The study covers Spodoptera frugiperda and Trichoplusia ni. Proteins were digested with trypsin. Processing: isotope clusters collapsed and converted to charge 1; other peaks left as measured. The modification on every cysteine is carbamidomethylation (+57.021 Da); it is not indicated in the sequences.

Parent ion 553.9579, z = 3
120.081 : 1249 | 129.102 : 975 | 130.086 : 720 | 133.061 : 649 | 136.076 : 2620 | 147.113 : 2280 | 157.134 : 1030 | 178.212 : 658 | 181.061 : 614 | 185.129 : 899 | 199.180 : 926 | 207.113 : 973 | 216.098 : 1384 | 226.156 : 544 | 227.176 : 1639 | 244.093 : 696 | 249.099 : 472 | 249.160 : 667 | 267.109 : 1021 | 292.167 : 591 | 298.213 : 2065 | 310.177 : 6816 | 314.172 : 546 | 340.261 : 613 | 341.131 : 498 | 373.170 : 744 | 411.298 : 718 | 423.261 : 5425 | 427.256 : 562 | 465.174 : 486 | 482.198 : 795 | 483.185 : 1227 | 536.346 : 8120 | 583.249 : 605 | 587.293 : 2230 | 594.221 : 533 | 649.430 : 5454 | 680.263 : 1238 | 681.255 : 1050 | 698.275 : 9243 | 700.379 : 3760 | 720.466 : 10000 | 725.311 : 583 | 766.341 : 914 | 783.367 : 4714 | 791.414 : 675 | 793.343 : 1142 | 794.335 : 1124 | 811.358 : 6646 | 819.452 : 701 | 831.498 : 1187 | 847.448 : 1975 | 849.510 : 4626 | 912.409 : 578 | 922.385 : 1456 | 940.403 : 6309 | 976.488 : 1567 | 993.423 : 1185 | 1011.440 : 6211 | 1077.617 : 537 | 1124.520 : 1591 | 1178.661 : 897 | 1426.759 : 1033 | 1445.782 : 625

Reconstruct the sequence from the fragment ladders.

Precursor m/z = 553.9579, charge = 3+, neutral mass = 1658.852 Da.

y fragments, read from the C-terminus, starting with one water and one proton (19.018):
y1 147.113: +128.095 = K
y2 310.177: +163.064 = Y
y3 423.261: +113.084 = L/I
y4 536.346: +113.085 = L/I
y5 649.430: +113.084 = L/I
y6 720.466: +71.036 = A
y7 849.510: +129.044 = E
y9 1077.617: +228.107 = a gap that may be D + L/I, or E + V, or M + P (this step gives no order)
y10 1178.661: +101.044 = T
Last y -> MH+ (whole peptide): 481.20 = an unassigned stretch

b ladder (N-terminus first), start = proton (1.007):
b2 216.098: +215.091 = a gap that may be N + T, or Q + S (this step gives no order)
b4 482.198: +266.100 = a gap that may be E + H (this step gives no order)
b5 583.249: +101.051 = T
b6 698.275: +115.026 = D
b7 811.358: +113.083 = L/I
b8 940.403: +129.045 = E
b9 1011.440: +71.037 = A
b10 1124.520: +113.080 = L/I

Putting the steps together: (215.091 Da)(266.100 Da)TDLEALLLYK. This is not a full sequence. I and L are not distinguished.

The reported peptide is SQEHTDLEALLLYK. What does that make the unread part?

215.091: SQ, 215.091 by calculation
266.100: EH, 266.102 by calculation
Calculated mass 1658.852 Da; observed 1658.852 Da.

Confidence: near certain, 99%
Explained peaks: y1-H2O (129.10); y1-NH3 (130.09); Imm-Y (136.08); y1 (147.11); int. AL-CO (157.13); int. AL (185.13); int. LL-CO (199.18); b2 (216.10); int. LL (227.18); int. EH-H2O (249.10); int. EH (267.11); y2-H2O (292.17); int. ALL (298.21); y2 (310.18); int. LEA (314.17); int. LLL (340.26); b6-NH3^2+ (341.13); int. ALLL (411.30); y3 (423.26); int. LEAL (427.26); b4-NH3 (465.17); b4 (482.20); int. EHTD (483.19); y4 (536.35); b5 (583.25); y5 (649.43); b6-H2O (680.26); b6-NH3 (681.26); b6 (698.28); y6 (720.47); a7 (783.37); b7-H2O (793.34); b7-NH3 (794.34); b7 (811.36); y7-H2O (831.50); y7 (849.51); a8 (912.41); b8-H2O (922.39); b8 (940.40); b9-H2O (993.42); b9 (1011.44); y9 (1077.62); b10 (1124.52); y10 (1178.66); y12-H2O (1426.76)